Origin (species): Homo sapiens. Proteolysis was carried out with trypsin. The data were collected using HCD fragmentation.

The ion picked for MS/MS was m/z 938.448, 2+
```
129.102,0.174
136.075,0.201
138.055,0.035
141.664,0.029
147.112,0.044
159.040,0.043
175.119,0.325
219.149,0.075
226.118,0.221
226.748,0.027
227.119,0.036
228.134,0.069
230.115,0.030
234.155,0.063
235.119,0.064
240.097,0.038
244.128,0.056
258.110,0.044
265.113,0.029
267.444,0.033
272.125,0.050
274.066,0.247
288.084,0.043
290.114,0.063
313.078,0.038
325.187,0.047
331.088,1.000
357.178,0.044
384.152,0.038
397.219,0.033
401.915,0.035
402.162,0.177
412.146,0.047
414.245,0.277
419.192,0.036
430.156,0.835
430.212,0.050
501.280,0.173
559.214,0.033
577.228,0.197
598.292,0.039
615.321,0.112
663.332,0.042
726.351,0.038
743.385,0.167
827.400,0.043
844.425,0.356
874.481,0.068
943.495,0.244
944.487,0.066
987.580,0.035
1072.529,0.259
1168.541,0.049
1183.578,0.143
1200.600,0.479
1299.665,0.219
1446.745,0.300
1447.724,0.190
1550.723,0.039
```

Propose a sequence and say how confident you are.
1. [Carbamyl]-DDGVFVQEVTQNSPAAR, probability 99%

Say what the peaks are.
b1 159.040 | y1 175.119 | int VQ 228.134 | int TQ 230.115 | int QE-18 240.097 | int QE 258.110 | int DGV 272.125 | b2 274.066 | b3-18 313.078 | b3 331.088 | int VQE 357.178 | y4-17 397.219 | a4 402.162 | b4-18 412.146 | y4 414.245 | int DGVF 419.192 | b4 430.156 | y5 501.280 | b5-18 559.214 | b5 577.228 | y6-17 598.292 | y6 615.321 | y7-17 726.351 | y7 743.385 | y8-17 827.400 | y8 844.425 | y9 943.495 | y10 1072.529 | y11-17 1183.578 | y11 1200.600 | y12 1299.665 | y13 1446.745

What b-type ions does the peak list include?
b1, b2, b3, b4 and b5.